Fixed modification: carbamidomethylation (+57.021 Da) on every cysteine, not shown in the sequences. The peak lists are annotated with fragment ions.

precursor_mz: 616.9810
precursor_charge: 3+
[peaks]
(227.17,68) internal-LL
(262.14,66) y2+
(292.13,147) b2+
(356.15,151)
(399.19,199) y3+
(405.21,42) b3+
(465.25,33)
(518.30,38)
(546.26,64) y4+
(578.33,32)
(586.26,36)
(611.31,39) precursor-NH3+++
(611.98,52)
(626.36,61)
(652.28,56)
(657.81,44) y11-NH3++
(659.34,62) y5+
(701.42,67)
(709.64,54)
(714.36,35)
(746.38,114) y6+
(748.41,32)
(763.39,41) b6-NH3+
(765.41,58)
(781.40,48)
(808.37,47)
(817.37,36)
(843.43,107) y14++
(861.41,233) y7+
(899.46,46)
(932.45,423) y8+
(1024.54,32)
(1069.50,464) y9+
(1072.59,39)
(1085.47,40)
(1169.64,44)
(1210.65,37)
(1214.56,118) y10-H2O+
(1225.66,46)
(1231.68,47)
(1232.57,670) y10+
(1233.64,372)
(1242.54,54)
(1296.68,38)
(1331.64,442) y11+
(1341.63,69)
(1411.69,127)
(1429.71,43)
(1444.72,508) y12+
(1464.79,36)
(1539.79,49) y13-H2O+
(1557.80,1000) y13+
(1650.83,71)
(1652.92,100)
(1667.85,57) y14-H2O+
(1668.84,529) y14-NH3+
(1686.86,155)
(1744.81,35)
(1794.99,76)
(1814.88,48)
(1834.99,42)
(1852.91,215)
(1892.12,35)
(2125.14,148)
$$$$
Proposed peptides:
#1 YQLLVYHADSLFHDK (confidence 99%)
Mods: none
Source protein: Anaphase-promoting complex subunit 7 (Anapc7, Q9WVM3)
Position in protein: 43-57
Organism: Mus musculus

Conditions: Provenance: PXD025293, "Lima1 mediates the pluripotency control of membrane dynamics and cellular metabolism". The biological material was derived from Mus musculus. Experimental condition: treatment: proximity-dependent biotinylation of Lima1 interactors; extract: anti-biotin antibody enrichment of biotinylated peptides. Proteins were digested with trypsin. Spectrometer: timsTOF Pro. Charge deconvolution was applied to those fragments whose charge was readable.